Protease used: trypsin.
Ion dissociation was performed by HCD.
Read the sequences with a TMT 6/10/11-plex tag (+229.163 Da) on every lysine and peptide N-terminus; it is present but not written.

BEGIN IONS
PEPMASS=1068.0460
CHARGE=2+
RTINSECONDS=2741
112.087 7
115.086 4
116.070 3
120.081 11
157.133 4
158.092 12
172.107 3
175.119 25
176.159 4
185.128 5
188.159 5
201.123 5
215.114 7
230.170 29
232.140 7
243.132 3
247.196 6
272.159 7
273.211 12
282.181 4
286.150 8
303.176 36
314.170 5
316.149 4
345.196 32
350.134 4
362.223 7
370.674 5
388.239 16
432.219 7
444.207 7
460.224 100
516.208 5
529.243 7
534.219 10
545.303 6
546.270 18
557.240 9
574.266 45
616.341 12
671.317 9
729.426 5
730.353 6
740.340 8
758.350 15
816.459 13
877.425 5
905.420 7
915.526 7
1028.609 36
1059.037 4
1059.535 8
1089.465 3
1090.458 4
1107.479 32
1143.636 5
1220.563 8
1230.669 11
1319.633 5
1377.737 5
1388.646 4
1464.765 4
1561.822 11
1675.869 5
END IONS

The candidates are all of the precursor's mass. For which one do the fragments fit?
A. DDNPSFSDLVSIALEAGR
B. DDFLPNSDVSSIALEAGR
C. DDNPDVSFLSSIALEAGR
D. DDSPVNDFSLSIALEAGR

(A)

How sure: probable
Identified fragments:
* 175.119 = y_1
* 232.140 = y_2
* 303.176 = y_3
* 432.219 = y_4
* 545.303 = y_5
* 616.341 = y_6
* 729.426 = y_7
* 816.459 = y_8
* 915.526 = y_9
* 1028.609 = y_10
* 1143.636 = y_11
* 1230.669 = y_12
* 1377.737 = y_13
* 1464.765 = y_14
* 1561.822 = y_15
* 1675.869 = y_16
* 345.196 = b_1
* 460.224 = b_2
* 574.266 = b_3
* 671.317 = b_4
* 758.350 = b_5
* 905.420 = b_6
* 1107.479 = b_8
* 1220.563 = b_9
* 1319.633 = b_10
* 158.092 = y_1-NH3
* 215.114 = y_2-NH3
* 286.150 = y_3-NH3
* 557.240 = b_3-NH3
* 740.340 = b_5-H2O
* 1089.465 = b_8-H2O
* 1090.458 = b_8-NH3
* 1388.646 = b_11-H2O
* 546.270 = a_3
* 730.353 = a_5
* 877.425 = a_6
* 1059.037 = prec-H2O^2
* 1059.535 = prec-NH3^2
* 157.133 = internal-IA-CO
* 185.128 = internal-IA
* 201.123 = internal-SI
* 243.132 = internal-LE
* 272.159 = internal-SIA
* 314.170 = internal-ALE
* 316.149 = internal-SDL
* 350.134 = internal-FSD
* 534.219 = internal-PSFSD
* 112.087 = imm R-NH3
* 120.081 = imm F
* 230.170 = intact tag